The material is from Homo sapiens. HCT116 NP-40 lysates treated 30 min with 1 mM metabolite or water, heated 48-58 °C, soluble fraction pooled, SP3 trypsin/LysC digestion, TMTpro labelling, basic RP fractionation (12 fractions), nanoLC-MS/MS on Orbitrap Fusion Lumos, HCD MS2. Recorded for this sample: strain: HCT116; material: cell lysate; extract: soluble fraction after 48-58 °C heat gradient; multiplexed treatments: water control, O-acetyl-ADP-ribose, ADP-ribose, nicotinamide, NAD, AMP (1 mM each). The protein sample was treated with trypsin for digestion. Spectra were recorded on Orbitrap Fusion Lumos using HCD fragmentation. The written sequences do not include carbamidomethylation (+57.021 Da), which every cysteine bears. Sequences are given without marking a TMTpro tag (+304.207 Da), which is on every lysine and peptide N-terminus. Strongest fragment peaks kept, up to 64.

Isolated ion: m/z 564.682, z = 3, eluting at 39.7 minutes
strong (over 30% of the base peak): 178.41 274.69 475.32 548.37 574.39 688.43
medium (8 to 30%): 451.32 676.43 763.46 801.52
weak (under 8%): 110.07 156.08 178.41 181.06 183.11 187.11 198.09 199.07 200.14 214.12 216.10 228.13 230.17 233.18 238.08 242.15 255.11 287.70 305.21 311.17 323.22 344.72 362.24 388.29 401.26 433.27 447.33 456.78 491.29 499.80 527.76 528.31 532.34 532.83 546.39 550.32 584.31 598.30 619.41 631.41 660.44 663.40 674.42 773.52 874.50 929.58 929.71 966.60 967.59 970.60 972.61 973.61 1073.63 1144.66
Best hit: GLVNLQSGAPK
ID confidence: almost certain
Modified residues: only the fixed ones; Chemical formula: C63[13C]14H132N16[15N]4O21; Bonds covered: 10 of 10; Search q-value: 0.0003; Measured neutral mass: 1691.024 Da; Order not shown by the fragments: none
What each peak is: internal-QS-H2O 198.09, internal-NL-CO 200.14, internal-VN 214.12, internal-QS 216.10, internal-NL 228.13, internal-LQ 242.15, y2^2+ 274.69, intact tag 305.21, b1 362.24, a2 447.33, y1 451.32, b2 475.32, a3 546.39, y2 548.37, b3 574.39, y3 619.41, a4 660.44, y4 676.43, b4 688.43, y5 763.46, a5 773.52, b5 801.52, y6-NH3 874.50, b6 929.58, b8 1073.63, b9 1144.66